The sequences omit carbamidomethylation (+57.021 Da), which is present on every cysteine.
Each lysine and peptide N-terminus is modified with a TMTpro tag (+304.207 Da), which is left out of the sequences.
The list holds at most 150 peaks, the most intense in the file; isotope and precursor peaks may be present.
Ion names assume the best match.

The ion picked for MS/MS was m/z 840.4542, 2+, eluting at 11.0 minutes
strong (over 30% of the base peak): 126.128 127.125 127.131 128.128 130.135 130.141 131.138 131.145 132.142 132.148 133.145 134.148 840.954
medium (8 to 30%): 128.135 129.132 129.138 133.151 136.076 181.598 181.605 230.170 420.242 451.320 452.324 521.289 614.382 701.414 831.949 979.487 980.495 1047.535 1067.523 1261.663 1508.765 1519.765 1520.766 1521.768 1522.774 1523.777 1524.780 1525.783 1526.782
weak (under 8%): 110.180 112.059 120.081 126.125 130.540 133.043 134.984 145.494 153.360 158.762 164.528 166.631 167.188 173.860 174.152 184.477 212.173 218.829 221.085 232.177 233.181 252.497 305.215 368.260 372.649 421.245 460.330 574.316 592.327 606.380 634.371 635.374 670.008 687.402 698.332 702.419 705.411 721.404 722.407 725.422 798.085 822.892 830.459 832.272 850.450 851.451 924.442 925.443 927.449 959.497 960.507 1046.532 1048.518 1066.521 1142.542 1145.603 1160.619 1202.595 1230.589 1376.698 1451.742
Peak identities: 451.32 is y1 +K | 614.38 is y2 +Y | 701.41 is y3 +S | 830.46 is y4 +E | 959.50 is y5 +E | 1046.53 is y6 +S | 420.24 is b1 +D | 521.29 is b2 +T | 634.37 is b3 +L | 721.40 is b4 +S | 850.45 is b5 +E | 979.49 is b6 +E | 1066.52 is b7 +S | 1048.52 is b7-H2O | 606.38 is a3 | 136.08 is imm Y | 305.22 is intact tag | 126.13 is reporter ion | 126.13 is reporter ion | 127.13 is reporter ion | 127.13 is reporter ion | 128.13 is reporter ion | 128.14 is reporter ion | 129.13 is reporter ion | 129.14 is reporter ion | 130.14 is reporter ion | 130.14 is reporter ion | 131.14 is reporter ion | 131.15 is reporter ion | 132.14 is reporter ion | 132.15 is reporter ion | 133.15 is reporter ion | 133.15 is reporter ion | 134.15 is reporter ion | 421.25 is b1 iso1 | 452.32 is y1 iso1 | 702.42 is y3 iso1
Hits:
* DTLSEESYK (firm, 99%)
PTMs: only the fixed ones
Mass error: +1.6 ppm
Intensity explained: 57%
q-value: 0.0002
Cleavage: one end was not made by the enzyme
Order taken from the database: none

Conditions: The sample comes from Mus musculus. Reduction, alkylation, SP3 cleanup, trypsin/Lys-C digestion, TMTpro-16plex labelling, pooling, basic pH reverse-phase fractionation (24 fractions, 12 analysed), stage-tip desalting, LC-MS/MS on Orbitrap Eclipse. Sample conditions: multiplex: pooled TMTpro-16plex channels of mixed experimental conditions. Enzyme used for proteolysis: trypsin. Precursors were fragmented using HCD; instrument: Orbitrap Eclipse.